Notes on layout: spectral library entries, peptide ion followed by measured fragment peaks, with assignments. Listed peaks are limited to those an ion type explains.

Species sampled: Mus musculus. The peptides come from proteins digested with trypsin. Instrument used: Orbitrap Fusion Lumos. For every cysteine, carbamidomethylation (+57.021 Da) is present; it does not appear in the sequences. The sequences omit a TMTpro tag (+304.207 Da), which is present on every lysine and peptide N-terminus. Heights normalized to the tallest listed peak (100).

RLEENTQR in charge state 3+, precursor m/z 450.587
{112.087, 18} "R-NH3 immonium"
{158.092, 29} "y1-NH3"
{175.119, 100} "y1"
{286.151, 14} "y2-NH3"
{303.177, 18} "y2"
{305.214, 38} "cleaved tag"
{404.225, 14} "y3"
{473.768, 16} "b5^2"
{501.242, 13} "y4-NH3"
{518.268, 30} "y4"
{557.373, 16} "b2-NH3"
{647.311, 34} "y5"
{758.343, 8} "y6-H2O"
{776.353, 38} "y6"
{832.485, 12} "b4"
{889.438, 61} "y7"
{1349.746, 25} "precursor"
Match confidence: 99%

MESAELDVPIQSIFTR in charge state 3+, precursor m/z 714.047
{120.081, 6} "F immonium"
{175.119, 7} "y1"
{183.149, 18} "int PI-CO"
{197.128, 4} "int VP"
{201.087, 4} "int AE"
{201.123, 2} "int SI"
{211.144, 7} "int PI"
{229.118, 4} "int LD"
{259.140, 3} "y2-NH3"
{276.166, 2} "y2"
{305.214, 8} "cleaved tag"
{311.171, 3} "int IQS-H2O"
{329.182, 2} "int IQS"
{339.202, 9} "int PIQ"
{406.208, 3} "y3-NH3"
{408.260, 2} "a1"
{423.235, 5} "y3"
{426.234, 6} "int PIQS"
{436.255, 12} "b1"
{536.319, 4} "y4"
{537.302, 2} "a2"
{565.297, 14} "b2"
{623.351, 12} "y5"
{634.318, 13} "b3-H2O"
{652.329, 22} "b3"
{695.371, 6} "a4"
{705.355, 6} "b4-H2O"
{723.366, 31} "b4"
{733.399, 3} "y6-H2O"
{734.383, 5} "y6-NH3"
{751.409, 26} "y6"
{824.414, 6} "a5"
{852.408, 50} "b5"
{864.492, 13} "y7"
{943.534, 4} "y8-H2O"
{944.520, 4} "y8-NH3"
{961.545, 100} "y8"
{965.492, 3} "b6"
{1060.613, 9} "y9"
{1080.518, 37} "b7"
{1175.640, 9} "y10"
Match confidence: 99%

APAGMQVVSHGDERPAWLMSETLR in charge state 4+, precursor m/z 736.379
{110.071, 33} "H immonium"
{175.119, 32} "y1"
{226.118, 11} "int PAG"
{305.214, 52} "cleaved tag"
{376.251, 61} "b1"
{544.340, 16} "b3"
{601.362, 100} "b4"
{732.402, 25} "b5"
{860.456, 18} "b6"
{1203.618, 46} "y10"
{1488.762, 63} "y12"
{1660.809, 28} "y14"
{1797.864, 21} "y15"
{1884.899, 57} "y16"
{1983.967, 56} "y17"
{2083.036, 38} "y18"
Match confidence: 99%

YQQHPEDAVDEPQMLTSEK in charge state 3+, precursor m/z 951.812
{110.071, 22} "H immonium"
{198.123, 8} "int PQ-CO"
{226.118, 36} "int PQ"
{227.102, 11} "int PE"
{235.118, 10} "int HP"
{305.214, 13} "cleaved tag"
{342.129, 42} "int PED"
{357.158, 13} "int PQM"
{413.166, 19} "int PEDA"
{440.281, 8} "a1"
{451.319, 36} "y1"
{468.277, 25} "b1"
{544.277, 14} "b6^2"
{580.361, 14} "y2"
{596.336, 62} "b2"
{627.262, 11} "int PEDAVD"
{667.394, 31} "y3"
{696.399, 14} "a3"
{724.394, 93} "b3"
{768.440, 44} "y4"
{833.457, 47} "a4"
{861.450, 100} "b4"
{881.524, 12} "y5"
{1012.565, 26} "y6"
{1202.575, 76} "b7"
{1237.674, 9} "y8"
{1273.611, 51} "b8"
{1487.706, 46} "b10"
Match confidence: 99%

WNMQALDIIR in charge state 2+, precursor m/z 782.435
{159.091, 30} "W immonium"
{175.118, 96} "y1"
{271.176, 21} "y2-NH3"
{288.202, 15} "y2"
{305.214, 100} "cleaved tag"
{401.286, 81} "y3"
{463.298, 13} "a1"
{491.293, 15} "b1"
{605.335, 21} "b2"
{718.368, 69} "b3-H2O"
{736.377, 16} "b3"
{864.433, 21} "b4"
{1073.577, 16} "y9"
{1163.581, 20} "b7"
Match confidence: 99%